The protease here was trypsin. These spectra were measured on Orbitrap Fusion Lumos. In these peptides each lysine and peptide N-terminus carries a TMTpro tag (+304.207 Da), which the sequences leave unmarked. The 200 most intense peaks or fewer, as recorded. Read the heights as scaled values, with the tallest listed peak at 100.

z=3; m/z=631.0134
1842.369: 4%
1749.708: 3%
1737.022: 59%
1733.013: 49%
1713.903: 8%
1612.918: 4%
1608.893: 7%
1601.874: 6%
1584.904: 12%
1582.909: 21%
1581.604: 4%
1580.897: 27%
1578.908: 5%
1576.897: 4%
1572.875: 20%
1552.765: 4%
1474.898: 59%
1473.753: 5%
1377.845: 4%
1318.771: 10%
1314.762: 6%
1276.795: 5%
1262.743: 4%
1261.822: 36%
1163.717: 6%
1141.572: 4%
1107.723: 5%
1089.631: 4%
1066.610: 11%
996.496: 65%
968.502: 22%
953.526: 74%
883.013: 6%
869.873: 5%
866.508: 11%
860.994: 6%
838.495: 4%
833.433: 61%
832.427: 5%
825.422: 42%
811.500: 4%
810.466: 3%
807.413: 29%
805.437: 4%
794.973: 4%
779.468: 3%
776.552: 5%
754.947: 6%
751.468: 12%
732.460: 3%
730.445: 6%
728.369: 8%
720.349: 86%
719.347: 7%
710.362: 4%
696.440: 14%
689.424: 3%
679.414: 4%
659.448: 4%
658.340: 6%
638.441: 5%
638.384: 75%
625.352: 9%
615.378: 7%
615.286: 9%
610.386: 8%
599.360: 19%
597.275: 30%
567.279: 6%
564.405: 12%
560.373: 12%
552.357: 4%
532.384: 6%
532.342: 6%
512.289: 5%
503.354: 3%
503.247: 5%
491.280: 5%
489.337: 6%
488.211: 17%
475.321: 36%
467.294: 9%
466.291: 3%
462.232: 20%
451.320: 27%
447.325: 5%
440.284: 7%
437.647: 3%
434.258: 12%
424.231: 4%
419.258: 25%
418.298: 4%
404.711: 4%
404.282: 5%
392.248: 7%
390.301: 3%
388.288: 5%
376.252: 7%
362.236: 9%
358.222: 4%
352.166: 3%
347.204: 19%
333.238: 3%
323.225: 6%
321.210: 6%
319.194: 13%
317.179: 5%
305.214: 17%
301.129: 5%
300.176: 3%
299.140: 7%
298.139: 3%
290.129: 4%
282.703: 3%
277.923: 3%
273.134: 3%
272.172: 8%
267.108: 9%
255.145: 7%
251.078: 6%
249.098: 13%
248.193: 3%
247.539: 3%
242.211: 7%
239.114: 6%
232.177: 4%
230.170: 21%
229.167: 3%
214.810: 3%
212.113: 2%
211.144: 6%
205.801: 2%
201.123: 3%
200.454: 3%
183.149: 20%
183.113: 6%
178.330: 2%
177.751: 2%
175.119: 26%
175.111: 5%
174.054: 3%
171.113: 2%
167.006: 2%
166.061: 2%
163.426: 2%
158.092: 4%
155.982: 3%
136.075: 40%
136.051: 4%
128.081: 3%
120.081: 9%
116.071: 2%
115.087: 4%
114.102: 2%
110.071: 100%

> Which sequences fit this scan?
1) GLYLSDIPLH[Oxidation]DATR (confidence 0.90)

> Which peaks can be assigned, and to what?
110.071 imm(H), 136.075 imm(Y), 158.092 y1-NH3, 175.119 y1, 299.140 y5-H2O 2+, 305.214 whole tag, 347.204 y3, 362.236 b1, 447.325 a2, 462.232 y4, 475.321 b2, 597.275 y5-H2O, 610.386 a3, 615.286 y5, 638.384 b3, 710.362 y6-H2O, 728.369 y6, 751.468 b4, 807.413 y7-H2O, 825.422 y7, 838.495 b5, 953.526 b6, 1066.610 b7

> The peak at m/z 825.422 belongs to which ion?
At m/z 825.422 the ion is y7, which denotes the last 7 residues (PLHDATR), charge 1+.

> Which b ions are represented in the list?
b1, b2, b3, b4, b5, b6 and b7.